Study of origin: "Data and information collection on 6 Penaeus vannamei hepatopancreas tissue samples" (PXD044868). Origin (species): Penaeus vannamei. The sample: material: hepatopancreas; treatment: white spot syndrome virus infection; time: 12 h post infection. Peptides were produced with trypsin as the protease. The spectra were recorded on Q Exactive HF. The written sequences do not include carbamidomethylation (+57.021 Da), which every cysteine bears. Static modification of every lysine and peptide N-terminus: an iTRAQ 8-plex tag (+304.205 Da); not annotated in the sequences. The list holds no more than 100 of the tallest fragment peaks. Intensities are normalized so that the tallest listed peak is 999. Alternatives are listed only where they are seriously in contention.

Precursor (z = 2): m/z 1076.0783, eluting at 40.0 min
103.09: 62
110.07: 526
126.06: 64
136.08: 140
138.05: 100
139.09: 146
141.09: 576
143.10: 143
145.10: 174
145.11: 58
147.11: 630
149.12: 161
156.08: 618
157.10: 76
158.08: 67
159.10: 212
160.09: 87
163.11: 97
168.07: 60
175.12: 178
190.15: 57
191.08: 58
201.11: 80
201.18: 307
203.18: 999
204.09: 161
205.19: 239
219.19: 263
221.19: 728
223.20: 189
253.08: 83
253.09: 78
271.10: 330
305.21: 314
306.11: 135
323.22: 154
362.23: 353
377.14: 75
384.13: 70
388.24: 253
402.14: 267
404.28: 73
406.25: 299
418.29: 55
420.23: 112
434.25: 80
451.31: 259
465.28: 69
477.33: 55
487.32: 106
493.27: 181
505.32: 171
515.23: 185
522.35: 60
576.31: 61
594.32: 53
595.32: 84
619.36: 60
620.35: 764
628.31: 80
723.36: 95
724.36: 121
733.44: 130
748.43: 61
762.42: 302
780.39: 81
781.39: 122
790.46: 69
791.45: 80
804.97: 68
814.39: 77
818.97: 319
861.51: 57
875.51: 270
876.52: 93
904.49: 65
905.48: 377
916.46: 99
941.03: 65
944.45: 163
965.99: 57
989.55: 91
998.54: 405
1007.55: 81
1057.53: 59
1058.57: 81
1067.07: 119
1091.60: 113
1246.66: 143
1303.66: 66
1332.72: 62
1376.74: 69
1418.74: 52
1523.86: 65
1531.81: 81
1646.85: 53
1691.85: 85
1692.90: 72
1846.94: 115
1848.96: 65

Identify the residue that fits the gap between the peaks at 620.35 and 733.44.
Measured gap 113.09 versus residue mass 113.08: a match to leucine or isoleucine (L/I).

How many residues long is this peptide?
Residue count: 14.

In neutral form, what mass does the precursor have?
Neutral mass: 2150.142 Da; formula: (m/z − 1.00728) × 2.

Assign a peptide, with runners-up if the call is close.
1. TVDLGDKGEIIMDH, 99%

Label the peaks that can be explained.
110.07 (imm H), 156.08 (y1), 253.09 (y2-H2O), 271.10 (y2), 384.13 (y3-H2O), 402.14 (y3), 406.25 (b1), 477.33 (a2), 487.32 (b2-H2O), 505.32 (b2), 515.23 (y4), 620.35 (b3), 628.31 (y5), 733.44 (b4), 762.42 (b9(2+)), 790.46 (b5), 814.39 (y7), 818.97 (b10(2+)), 875.51 (b11(2+)), 905.48 (b6), 941.03 (b12(2+)), 989.55 (b13-H2O(2+)), 998.54 (b13(2+)), 1067.07 (precursor-H2O(2+)), 1246.66 (y8), 1418.74 (y10), 1523.86 (b9), 1531.81 (y11), 1646.85 (y12)

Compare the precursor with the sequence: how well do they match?
The deviation from the calculated m/z of 1076.0824 is -3.8 ppm.

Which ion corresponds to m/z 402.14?
At m/z 402.14: y3, corresponding to the last 3 residues (MDH), charge 1+.